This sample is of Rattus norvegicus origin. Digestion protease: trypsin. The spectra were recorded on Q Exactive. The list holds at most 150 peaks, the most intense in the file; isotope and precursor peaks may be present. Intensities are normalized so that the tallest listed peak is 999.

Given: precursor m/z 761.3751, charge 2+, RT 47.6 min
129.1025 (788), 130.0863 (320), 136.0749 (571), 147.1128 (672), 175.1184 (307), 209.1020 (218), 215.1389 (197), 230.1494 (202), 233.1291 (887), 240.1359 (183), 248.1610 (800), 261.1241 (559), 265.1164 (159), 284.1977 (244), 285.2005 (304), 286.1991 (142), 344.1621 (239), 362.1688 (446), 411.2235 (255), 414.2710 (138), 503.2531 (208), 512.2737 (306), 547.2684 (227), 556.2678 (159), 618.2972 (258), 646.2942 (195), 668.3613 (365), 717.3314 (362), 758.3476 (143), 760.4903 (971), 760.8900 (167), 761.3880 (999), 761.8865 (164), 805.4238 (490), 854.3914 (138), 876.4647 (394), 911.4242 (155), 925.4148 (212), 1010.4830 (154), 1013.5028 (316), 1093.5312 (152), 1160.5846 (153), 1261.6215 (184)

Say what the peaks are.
{"129.1025": "y1-H2O", "130.0863": "y1-NH3", "136.0749": "Y immonium", "147.1128": "y1", "209.1020": "internal HA", "230.1494": "y2-H2O", "233.1291": "a2", "248.1610": "y2", "261.1241": "b2", "265.1164": "internal YT", "344.1621": "b3-H2O", "362.1688": "b3", "411.2235": "y3", "512.2737": "y4", "547.2684": "b10-H2O 2+", "556.2678": "b10 2+", "646.2942": "b5", "668.3613": "y6", "717.3314": "b6", "805.4238": "y7", "854.3914": "b7", "876.4647": "y8", "911.4242": "b8", "1010.4830": "b9", "1013.5028": "y9", "1093.5312": "b10-H2O", "1160.5846": "y10", "1261.6215": "y11"}

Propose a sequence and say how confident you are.
1. PYTFHAHGVTYTK | 0.99